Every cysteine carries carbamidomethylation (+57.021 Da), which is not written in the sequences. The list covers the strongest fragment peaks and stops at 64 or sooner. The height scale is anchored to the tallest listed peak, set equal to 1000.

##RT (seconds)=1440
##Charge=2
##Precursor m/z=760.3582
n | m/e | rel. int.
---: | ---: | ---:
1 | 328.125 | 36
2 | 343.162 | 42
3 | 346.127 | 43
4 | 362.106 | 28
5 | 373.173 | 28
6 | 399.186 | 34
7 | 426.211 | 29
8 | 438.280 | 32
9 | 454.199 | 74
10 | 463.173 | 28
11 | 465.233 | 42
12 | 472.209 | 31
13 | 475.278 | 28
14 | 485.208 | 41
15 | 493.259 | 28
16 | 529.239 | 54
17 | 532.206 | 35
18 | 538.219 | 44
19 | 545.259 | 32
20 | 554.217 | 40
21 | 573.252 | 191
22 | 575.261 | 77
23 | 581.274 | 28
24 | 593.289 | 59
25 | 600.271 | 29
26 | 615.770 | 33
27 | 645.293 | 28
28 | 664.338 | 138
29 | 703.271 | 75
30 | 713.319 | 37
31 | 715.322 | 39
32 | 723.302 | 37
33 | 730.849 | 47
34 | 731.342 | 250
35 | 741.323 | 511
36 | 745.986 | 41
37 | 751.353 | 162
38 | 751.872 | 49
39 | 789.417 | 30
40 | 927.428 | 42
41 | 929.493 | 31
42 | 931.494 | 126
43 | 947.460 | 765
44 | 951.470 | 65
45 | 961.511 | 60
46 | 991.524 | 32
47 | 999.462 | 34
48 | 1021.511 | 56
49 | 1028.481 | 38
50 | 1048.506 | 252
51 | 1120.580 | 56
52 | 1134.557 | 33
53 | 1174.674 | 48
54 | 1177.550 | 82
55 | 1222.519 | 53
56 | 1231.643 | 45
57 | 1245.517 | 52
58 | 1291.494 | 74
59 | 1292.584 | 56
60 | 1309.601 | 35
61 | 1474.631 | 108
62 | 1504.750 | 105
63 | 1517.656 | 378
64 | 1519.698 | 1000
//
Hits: {"GGLDETWPATDTTR": "confident, 99%"}
Theoretical neutral mass: 1518.6951 Da; Share of listed intensity explained: 55%; Bond coverage: 6 of 13; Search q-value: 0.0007; Measured neutral mass: 1518.702 Da; Residues whose order the peaks leave open: G1-L3, W7-A9, D11-R14
Fragment assignments:
- 343.162: b_4
- 346.127: internal-DET
- 454.199: b_5-H2O
- 465.233: y_8-H2O++
- 472.209: b_5
- 532.206: internal-DETW
- 545.259: a_6
- 573.252: b_6
- 593.289: y_5
- 741.323: b_7-H2O
- 751.353: prec-H2O++
- 927.428: b_9
- 947.460: y_8
- 1028.481: b_10
- 1048.506: y_9
- 1177.550: y_10
- 1292.584: y_11
- 1519.698: prec

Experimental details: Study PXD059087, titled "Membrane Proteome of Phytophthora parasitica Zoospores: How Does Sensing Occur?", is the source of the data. Taxonomy: Phytophthora nicotianae. The sample: material: zoospore flagella membrane fraction; time: zoospore stage; medium: V8 liquid medium, then 2% water agar for 7 days, zoospores released in water; extract: membrane-enriched (Mem-PER), SDS-PAGE gel band in-gel tryptic digest. Proteins were cut into peptides with trypsin. Instrument for these spectra: timsTOF Pro.